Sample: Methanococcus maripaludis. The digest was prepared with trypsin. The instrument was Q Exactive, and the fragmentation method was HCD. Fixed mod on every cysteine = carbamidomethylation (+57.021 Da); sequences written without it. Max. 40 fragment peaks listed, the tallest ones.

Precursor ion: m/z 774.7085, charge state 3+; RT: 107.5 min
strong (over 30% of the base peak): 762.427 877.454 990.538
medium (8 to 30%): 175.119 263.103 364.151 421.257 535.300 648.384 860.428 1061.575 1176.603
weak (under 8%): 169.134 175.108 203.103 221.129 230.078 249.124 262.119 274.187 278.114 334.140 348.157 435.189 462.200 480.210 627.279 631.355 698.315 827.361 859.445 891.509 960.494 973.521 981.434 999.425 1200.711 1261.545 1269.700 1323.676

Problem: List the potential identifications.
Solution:
1. TTYNFAEATFDALN[+0.9840]NLNFVR - 95%

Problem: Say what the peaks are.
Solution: 175.108 = a2, 175.119 = y1, 203.103 = b2, 221.129 = int TF-CO, 230.078 = int N[+0.9840]N, 249.124 = int TF, 262.119 = int NF, 263.103 = int FD, 274.187 = y2, 278.114 = int YN, 334.140 = int FDA, 348.157 = b3-H2O, 364.151 = int TFD, 421.257 = y3, 435.189 = int ATFD, 462.200 = b4-H2O, 480.210 = b4, 535.300 = y4, 627.279 = b5, 631.355 = y5-NH3, 648.384 = y5, 698.315 = b6, 762.427 = y6, 827.361 = b7, 860.428 = y7-NH3, 877.454 = y7, 973.521 = y8-NH3, 981.434 = b9-H2O, 990.538 = y8, 1061.575 = y9, 1176.603 = y10, 1261.545 = b11, 1323.676 = y11